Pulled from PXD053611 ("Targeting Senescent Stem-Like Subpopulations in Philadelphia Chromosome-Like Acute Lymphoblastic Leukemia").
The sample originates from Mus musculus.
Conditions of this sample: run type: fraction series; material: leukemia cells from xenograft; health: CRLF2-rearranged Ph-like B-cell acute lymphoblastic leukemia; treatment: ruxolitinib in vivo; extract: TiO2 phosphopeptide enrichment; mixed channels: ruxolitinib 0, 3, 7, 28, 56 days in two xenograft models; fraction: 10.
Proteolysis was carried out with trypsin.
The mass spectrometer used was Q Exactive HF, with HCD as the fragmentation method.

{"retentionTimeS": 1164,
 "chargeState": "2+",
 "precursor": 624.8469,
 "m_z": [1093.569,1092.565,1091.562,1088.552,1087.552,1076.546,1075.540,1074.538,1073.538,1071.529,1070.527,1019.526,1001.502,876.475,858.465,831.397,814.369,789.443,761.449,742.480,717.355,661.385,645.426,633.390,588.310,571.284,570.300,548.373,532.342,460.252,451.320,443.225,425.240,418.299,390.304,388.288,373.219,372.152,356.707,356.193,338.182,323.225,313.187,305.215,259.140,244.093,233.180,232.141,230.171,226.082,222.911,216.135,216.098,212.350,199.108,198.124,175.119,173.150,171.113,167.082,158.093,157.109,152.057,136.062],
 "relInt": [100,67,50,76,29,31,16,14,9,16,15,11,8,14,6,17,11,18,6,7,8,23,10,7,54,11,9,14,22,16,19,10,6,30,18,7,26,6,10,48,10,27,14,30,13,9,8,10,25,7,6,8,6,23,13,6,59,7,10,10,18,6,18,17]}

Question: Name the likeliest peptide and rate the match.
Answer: [TMTpro]-LNEQSPTR
Reliability: 99%

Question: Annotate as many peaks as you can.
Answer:
175.119: y1
373.219: y3
460.252: y4
588.310: y5
717.355: y6
831.397: y7
418.299: b1
532.342: b2
661.385: b3
789.443: b4
876.475: b5
157.109: y1-H2O
158.093: y1-NH3
259.140: y2-NH3
356.193: y3-NH3
443.225: y4-NH3
570.300: y5-H2O
571.284: y5-NH3
814.369: y7-NH3
858.465: b5-H2O
390.304: a1
633.390: a3
761.449: a4
372.152: int NEQ
305.215: whole tag